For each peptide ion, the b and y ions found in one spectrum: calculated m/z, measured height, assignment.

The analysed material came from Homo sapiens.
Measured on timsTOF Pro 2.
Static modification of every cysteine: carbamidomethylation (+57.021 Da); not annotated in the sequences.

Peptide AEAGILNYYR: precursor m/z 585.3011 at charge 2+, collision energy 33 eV
[329.146,85%] (b4)
[338.182,86%] (y2)
[501.246,88%] (y3)
[728.373,100%] (y5)
[841.457,88%] (y6)
[898.478,46%] (y7)
[969.515,24%] (y8)

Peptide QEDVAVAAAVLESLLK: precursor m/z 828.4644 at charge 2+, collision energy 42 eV
[373.135,100%] (b3)
[373.281,56%] (y3)
[460.313,66%] (y4)
[472.204,78%] (b4)
[543.241,59%] (b5)
[589.356,71%] (y5)
[642.309,54%] (b6)
[702.440,21%] (y6)
[713.346,57%] (b7)
[784.384,57%] (b8)
[801.508,35%] (y7)
[855.421,40%] (b9)
[872.545,66%] (y8)
[943.582,49%] (y9)
[1014.619,52%] (y10)
[1067.573,43%] (b11)
[1113.688,53%] (y11)
[1184.725,28%] (y12)
[1196.616,93%] (b12)
[1283.793,34%] (y13)
[1398.820,39%] (y14)

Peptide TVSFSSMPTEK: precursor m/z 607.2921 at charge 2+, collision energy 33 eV
[377.203,93%] (y3)
[474.256,100%] (y4)
[605.296,70%] (y5)
[740.328,65%] (b7)
[779.360,49%] (y7)

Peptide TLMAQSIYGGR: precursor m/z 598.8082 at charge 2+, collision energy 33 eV
[289.162,6%] (y3)
[346.180,42%] (b3)
[417.217,29%] (b4)
[452.225,36%] (y4)
[565.309,19%] (y5)
[632.307,8%] (b6)
[652.341,54%] (y6)
[780.400,75%] (y7)
[851.437,100%] (y8)
[965.476,18%] (b9)
[982.477,65%] (y9)

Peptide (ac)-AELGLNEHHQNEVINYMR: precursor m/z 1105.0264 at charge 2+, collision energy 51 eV
[356.182,73%] (b3)
[583.266,42%] (y4)
[696.350,44%] (y5)
[906.432,60%] (b8)
[924.461,70%] (y7)
[1038.504,100%] (y8)
[1043.490,14%] (b9)
[1166.562,39%] (y9)
[1171.549,44%] (b10)
[1303.621,42%] (y10)

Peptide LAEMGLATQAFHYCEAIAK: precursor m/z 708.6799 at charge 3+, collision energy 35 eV
[314.171,91%] (b3)
[402.271,43%] (y4)
[445.212,46%] (b4)
[502.233,43%] (b5)
[531.314,63%] (y5)
[605.290,57%] (y10++)
[615.317,56%] (b6)
[691.344,46%] (y6)
[719.843,100%] (y12++)
[755.361,74%] (y13++)
[811.903,45%] (y14++)
[840.414,68%] (y15++)
[854.408,37%] (y7)
[905.934,64%] (y16++)
[970.456,23%] (y17++)
[989.464,7%] (b18++)
[991.467,52%] (y8)
[1005.974,38%] (y18++)
[1138.535,18%] (y9)
[1209.572,65%] (y10)
[1337.631,30%] (y11)

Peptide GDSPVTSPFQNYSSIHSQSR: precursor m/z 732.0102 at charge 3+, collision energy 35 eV
[357.140,80%] (b4)
[456.209,69%] (b5)
[477.242,57%] (y4)
[557.257,48%] (b6)
[614.300,74%] (y5)
[644.289,54%] (b7)
[653.810,64%] (y11++)
[727.345,96%] (y12++)
[727.385,66%] (y6)
[775.871,100%] (y13++)
[814.417,45%] (y7)
[819.387,72%] (y14++)
[869.911,97%] (y15++)
[901.449,46%] (y8)
[902.910,22%] (b17++)
[919.445,39%] (y16++)
[967.971,59%] (y17++)
[1011.487,28%] (y18++)
[1178.555,28%] (y10)
[1453.682,47%] (y12)

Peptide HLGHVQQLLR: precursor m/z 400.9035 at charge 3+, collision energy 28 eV
[308.172,74%] (b3)
[401.287,54%] (y3)
[445.231,32%] (b4)
[529.346,50%] (y4)
[657.404,42%] (y5)
[672.358,28%] (b6)
[756.473,52%] (y6)
[893.532,100%] (y7)
[950.553,29%] (y8)

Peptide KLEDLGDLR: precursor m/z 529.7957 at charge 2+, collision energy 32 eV
[288.203,36%] (y2)
[460.251,31%] (y4)
[486.256,41%] (b4)
[573.336,54%] (y5)
[688.362,24%] (y6)
[771.388,35%] (b7)
[817.405,100%] (y7)
[930.489,10%] (y8)

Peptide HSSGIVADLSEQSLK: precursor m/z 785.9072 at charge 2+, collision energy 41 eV
[312.130,51%] (b3)
[347.229,79%] (y3)
[369.152,71%] (b4)
[475.287,16%] (y4)
[482.236,100%] (b5)
[581.304,62%] (b6)
[604.330,43%] (y5)
[652.341,58%] (b7)
[691.362,77%] (y6)
[767.368,66%] (b8)
[804.446,25%] (y7)
[880.452,28%] (b9)
[919.473,41%] (y8)
[967.484,13%] (b10)
[990.510,98%] (y9)
[1089.579,38%] (y10)
[1096.527,32%] (b11)
[1202.663,86%] (y11)
[1224.585,30%] (b12)
[1259.684,6%] (y12)
[1346.716,41%] (y13)
[1433.748,62%] (y14)